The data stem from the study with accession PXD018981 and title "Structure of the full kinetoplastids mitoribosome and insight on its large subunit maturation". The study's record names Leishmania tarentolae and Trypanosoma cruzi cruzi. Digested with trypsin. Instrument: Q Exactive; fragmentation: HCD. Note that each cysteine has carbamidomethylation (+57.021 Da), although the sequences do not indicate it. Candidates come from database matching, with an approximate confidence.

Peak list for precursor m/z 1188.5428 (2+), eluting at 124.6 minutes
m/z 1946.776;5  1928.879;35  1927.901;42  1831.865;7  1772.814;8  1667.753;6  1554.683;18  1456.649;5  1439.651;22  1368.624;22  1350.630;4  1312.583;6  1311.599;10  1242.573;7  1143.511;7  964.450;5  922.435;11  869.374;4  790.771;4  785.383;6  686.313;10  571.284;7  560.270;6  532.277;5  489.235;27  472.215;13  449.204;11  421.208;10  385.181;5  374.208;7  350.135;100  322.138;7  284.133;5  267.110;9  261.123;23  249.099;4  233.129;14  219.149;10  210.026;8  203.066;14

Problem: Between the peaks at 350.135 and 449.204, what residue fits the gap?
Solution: The gap comes to 99.069. The residue that fits is valine (V), residue mass 99.068.

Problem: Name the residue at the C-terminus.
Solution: Histidine, i.e. H.

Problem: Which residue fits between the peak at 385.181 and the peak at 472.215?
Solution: The spacing comes out at 87.034. That corresponds to serine (S), residue mass 87.032.

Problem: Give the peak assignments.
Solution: 350.135 = b3, 1927.901 = y17, 489.235 = internal PYLD, 261.123 = internal PY, 1439.651 = y13, 1368.624 = y12, 1554.683 = y14, 203.066 = b2, 233.129 = internal PY-28, 472.215 = y4, 922.435 = y8, 449.204 = b4, 686.313 = y6, 1311.599 = y11, 421.208 = a4, 267.110 = y2-17, 322.138 = a3, 571.284 = y5, 374.208 = internal PYL, 1667.753 = y15, 785.383 = y7, 560.270 = internal PYLDA, 284.133 = y2, 964.450 = y17(2+), 385.181 = y3, 1350.630 = y12-18

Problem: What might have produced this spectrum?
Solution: SDFVPYLDAGPYEHVDVSTQH [firm, 99%]

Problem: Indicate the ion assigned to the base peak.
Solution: What appears at m/z 350.135 is b3, namely the first 3 residues (SDF), charge 1+.

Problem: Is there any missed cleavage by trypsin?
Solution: Zero.